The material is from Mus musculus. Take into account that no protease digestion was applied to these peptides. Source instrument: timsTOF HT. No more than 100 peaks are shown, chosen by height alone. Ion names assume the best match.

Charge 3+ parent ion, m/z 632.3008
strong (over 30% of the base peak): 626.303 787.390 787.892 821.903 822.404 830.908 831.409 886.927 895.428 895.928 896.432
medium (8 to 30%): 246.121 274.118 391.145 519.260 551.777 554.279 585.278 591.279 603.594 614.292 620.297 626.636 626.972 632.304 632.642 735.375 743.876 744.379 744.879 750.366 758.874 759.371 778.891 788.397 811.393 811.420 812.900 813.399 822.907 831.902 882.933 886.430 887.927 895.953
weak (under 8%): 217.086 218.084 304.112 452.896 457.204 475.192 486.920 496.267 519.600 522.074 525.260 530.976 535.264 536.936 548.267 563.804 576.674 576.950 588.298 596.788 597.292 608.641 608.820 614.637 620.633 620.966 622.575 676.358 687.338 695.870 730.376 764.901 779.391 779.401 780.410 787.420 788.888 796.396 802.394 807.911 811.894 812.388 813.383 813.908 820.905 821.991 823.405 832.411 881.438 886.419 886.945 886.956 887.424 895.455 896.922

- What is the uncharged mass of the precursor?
  M = (m/z − 1.00728) × 3 = 1893.881 Da.

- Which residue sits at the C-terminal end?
  That is serine (S).

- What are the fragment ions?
  y15++ at 811.393; b2 +SW at 274.118; b4 +SN at 475.192; b6 +FK at 750.366; b9++ +SKH at 551.777; b12++ +PSS at 687.338; b13++ +I at 743.876; b14++ +S at 787.390; b15++ +S at 830.908; b16++ +E at 895.428; y3-H2O at 304.112; y4-H2O at 391.145; y14-H2O++ at 758.874; y15-H2O++ at 802.394; b15-H2O++ at 821.903; b15-NH3++ at 822.404; b16-H2O++ at 886.419; b16-NH3++ at 886.927; a2 at 246.121; prec-H2O+++ at 626.303; prec+++ at 632.304; prec-H2O+++ isotope at 626.636; prec-H2O+++ 2nd isotope at 626.972; prec+++ isotope at 632.642; b13++ isotope at 744.379; b13++ 2nd isotope at 744.879; y14-H2O++ isotope at 759.371; b14++ isotope at 787.892; b14++ 2nd isotope at 788.397; y15++ isotope at 811.894; y15++ 2nd isotope at 812.388; b15-NH3++ isotope at 822.907; b15-NH3++ 2nd isotope at 823.405; b15++ isotope at 831.409; b16-NH3++ isotope at 887.424; b16++ isotope at 895.928; b16++ 2nd isotope at 896.432

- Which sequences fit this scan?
  SWSNFKSKHPSSISSES
Conf.: 99%

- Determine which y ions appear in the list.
  y15.